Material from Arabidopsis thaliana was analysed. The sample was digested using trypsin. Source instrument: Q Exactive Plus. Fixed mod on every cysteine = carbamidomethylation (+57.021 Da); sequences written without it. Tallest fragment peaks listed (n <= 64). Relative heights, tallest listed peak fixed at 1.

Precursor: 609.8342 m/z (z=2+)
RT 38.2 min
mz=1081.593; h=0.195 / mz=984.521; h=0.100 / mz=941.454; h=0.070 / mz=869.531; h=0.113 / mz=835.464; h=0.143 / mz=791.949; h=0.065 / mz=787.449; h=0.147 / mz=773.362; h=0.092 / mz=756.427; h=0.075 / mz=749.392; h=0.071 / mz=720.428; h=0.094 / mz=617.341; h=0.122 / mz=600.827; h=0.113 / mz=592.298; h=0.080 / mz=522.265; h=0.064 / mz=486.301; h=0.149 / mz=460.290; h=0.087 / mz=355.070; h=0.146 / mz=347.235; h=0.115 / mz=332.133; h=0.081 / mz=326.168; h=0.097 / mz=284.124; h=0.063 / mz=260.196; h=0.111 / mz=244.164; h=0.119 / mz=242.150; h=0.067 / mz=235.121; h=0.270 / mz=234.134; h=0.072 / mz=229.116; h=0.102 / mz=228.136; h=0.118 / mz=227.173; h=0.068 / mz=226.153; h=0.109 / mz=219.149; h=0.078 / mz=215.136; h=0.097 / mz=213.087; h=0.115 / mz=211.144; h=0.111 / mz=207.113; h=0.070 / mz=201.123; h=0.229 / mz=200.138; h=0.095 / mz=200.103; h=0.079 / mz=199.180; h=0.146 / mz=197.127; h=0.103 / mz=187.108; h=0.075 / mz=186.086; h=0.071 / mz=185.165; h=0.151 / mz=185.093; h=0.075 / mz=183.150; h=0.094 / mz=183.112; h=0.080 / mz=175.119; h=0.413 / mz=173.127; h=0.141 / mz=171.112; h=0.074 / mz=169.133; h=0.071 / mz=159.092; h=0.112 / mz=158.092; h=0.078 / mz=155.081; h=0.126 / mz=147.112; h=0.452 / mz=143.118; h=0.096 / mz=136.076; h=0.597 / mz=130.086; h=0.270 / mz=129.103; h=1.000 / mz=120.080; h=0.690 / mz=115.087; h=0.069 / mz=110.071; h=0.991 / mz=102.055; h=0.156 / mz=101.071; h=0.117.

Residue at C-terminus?
K, lysine.

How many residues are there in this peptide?
Residue count: 10.

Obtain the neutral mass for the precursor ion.
1217.654 Da, the result of (m/z minus 1.00728) times 2.

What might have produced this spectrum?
{"HPDLFYVSLK": "confident"}

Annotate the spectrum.
y1-H2O+ at 129.103; imm. H at 110.071; imm. F at 120.080; imm. Y at 136.076; y1+ at 147.112; y1-NH3+ at 130.086; b2+ at 235.121; internal-SL at 201.123; y9+ at 1081.593; internal-SL-CO at 173.127; internal-PD at 213.087; y3+ at 347.235; parent-H2O++ at 600.827; y2+ at 260.196; internal-DL at 229.116; internal-PDL at 326.168; b6+ at 773.362; b3-H2O+ at 332.133; internal-SL-H2O at 183.112; internal-PD-CO at 185.093; y6+ at 756.427; internal-VS at 187.108; b8-H2O+ at 941.454

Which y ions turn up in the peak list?
y1, y2, y3, y6 and y9.

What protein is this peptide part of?
Protein WHAT'S THIS FACTOR 1 homolog, chloroplastic (At4g01037, A0MFS5), residues 364 to 373 (other genes whose proteins hold it: 1).

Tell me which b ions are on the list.
b2 and b6.